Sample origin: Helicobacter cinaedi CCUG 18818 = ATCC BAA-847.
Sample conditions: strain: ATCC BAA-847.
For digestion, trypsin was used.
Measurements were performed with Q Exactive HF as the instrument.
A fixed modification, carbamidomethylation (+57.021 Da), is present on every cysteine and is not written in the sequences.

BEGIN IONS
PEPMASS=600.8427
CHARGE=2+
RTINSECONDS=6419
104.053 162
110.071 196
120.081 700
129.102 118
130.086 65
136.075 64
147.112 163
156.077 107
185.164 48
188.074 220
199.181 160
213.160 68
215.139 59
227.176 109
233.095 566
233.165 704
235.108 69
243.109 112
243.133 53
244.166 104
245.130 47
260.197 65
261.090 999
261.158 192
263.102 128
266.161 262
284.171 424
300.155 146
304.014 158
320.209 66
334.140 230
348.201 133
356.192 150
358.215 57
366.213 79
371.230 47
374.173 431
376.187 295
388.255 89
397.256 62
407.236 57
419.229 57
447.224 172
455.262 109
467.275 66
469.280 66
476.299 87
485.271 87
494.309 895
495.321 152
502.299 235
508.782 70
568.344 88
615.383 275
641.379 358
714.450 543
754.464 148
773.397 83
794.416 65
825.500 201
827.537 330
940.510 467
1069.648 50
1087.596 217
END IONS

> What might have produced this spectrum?
IFDALFPLHK (0.99)

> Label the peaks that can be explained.
y1 at 147.112, y2 at 284.171, y3 at 397.256, y4 at 494.309, y5 at 641.379, y6 at 754.464, y7 at 825.500, y9 at 1087.596, b2 at 261.158, b3 at 376.187, b4 at 447.224, y1-18 at 129.102, y1-17 at 130.086, y2-18 at 266.161, y4-18 at 476.299, a2 at 233.165, a4 at 419.229, FD-28 internal at 235.108, FP internal at 245.130, FD internal at 263.102, DAL internal at 300.155, FDA internal at 334.140, PLH internal at 348.201, LFP internal at 358.215, immonium H at 110.071, immonium F at 120.081
Likely also present: MELIVLNQIK [z=2] - y2 at 260.197, b2 at 261.090, b3 at 374.173, y3 at 388.255, y4 at 502.299, y5 at 615.383, y6 at 714.450, y7 at 827.537